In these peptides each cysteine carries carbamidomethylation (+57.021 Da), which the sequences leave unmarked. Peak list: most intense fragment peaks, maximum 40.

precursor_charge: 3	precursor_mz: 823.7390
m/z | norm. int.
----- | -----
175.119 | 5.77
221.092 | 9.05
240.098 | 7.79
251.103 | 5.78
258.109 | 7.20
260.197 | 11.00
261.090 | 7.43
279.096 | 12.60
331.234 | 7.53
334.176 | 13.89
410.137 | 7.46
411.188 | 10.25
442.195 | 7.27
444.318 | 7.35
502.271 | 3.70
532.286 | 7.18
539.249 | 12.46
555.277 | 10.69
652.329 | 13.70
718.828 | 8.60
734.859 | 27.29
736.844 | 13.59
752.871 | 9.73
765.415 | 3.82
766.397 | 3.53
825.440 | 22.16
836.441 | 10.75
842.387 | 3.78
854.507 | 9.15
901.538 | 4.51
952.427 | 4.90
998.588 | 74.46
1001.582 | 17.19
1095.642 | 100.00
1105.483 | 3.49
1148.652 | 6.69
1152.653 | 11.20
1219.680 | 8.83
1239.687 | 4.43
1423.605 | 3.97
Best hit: YGIVDYMMEQSGPPSEQILALK
Posterior probability: 99%
Modified residues: none; Monoisotopic mass: 2468.1967 Da; Error: -0.6 ppm; Share of listed intensity explained: 67%; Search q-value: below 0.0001; Precursor neutral mass: 2468.195 Da
Marked peaks: 1095.642 y(10), 998.588 y(9), 334.176 b(3), 652.329 internal PPSEQI, 279.096 internal DY, 539.249 internal PPSEQ, 1152.653 y(11), 260.197 y(2), 555.277 internal PSEQI, 411.188 internal PPSE, 221.092 b(2), 240.098 internal EQ-H2O, 331.234 y(3), 410.137 internal DYM, 261.090 internal ME, 444.318 y(4), 442.195 internal PSEQ, 258.109 internal EQ, 251.103 internal DY-CO, 901.538 y(8), 1239.687 y(12)

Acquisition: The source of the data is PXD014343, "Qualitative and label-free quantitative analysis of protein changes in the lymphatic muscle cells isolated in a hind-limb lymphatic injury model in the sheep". The specimen is from Ovis aries. Experimental condition: material: primary lymphatic muscle cells (cultured); medium: DMEM high glucose with 10% fetal bovine serum; pooling: cells pooled from three sheep by leg of origin. Proteolysis was carried out with trypsin. Instrument: Q Exactive.